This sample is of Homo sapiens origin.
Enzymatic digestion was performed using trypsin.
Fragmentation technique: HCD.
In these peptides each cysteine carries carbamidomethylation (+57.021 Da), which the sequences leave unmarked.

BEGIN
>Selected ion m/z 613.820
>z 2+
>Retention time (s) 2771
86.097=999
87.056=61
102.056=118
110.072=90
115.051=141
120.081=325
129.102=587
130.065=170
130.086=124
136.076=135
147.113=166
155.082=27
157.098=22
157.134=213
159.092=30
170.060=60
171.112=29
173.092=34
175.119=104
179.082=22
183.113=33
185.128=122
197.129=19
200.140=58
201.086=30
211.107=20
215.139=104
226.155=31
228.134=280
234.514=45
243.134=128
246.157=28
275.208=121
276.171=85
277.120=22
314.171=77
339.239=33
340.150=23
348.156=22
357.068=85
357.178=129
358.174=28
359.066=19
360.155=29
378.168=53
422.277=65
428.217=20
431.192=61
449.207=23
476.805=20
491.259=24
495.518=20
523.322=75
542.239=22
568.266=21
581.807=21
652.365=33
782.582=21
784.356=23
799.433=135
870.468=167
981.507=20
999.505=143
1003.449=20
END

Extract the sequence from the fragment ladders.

The precursor at m/z 613.820 with charge 2+ has a neutral mass of 1225.625 Da.

y series, read from the C-terminus, beginning at water plus a proton (19.018):
y1 147.113: +128.095 = K
y2 275.208: +128.095 = K
y3 422.277: +147.069 = F
y4 523.322: +101.045 = T
y5 652.365: +129.043 = E
y6 799.433: +147.068 = F
y7 870.468: +71.035 = A
y8 999.505: +129.037 = E
Last y -> MH+ (whole peptide): 227.13 = possibly A + R, or L/I + N, or Q + V

The b ions, taken from the N-terminus, build up from a proton (1.007):
b? 115.051: +114.044 = perhaps N, or G + G
b? 228.134: +113.083 = L/I
b? 357.178: +129.044 = E
b? 428.217: +71.039 = A

From these steps alone: {114.044}LEAFETFKK. L stands for leucine or isoleucine, which have the same mass.

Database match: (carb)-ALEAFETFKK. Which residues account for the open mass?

The gap of 114.044 is (carb)-A, calculated 114.043.
The peptide's calculated mass is 1225.634 Da.

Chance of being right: 90%
Ion assignments:
- imm(L/I), 86.097
- a1, 87.056
- imm(E), 102.056
- b1, 115.051
- imm(F), 120.081
- y1-H2O, 129.102
- y1-NH3, 130.086
- y1, 147.113
- int. EA-CO, 173.092
- a2, 200.140
- int. EA, 201.086
- int. LE-CO, 215.139
- b2, 228.134
- int. LE, 243.134
- y2, 275.208
- int. FK, 276.171
- int. FE, 277.120
- int. LEA, 314.171
- int. EAF, 348.156
- b3, 357.178
- int. FET-H2O, 360.155
- int. FET, 378.168
- y3, 422.277
- b4, 428.217
- y8-H2O++, 491.259
- y4, 523.322
- y5, 652.365
- y6, 799.433
- y7, 870.468
- y8-H2O, 981.507
- y8, 999.505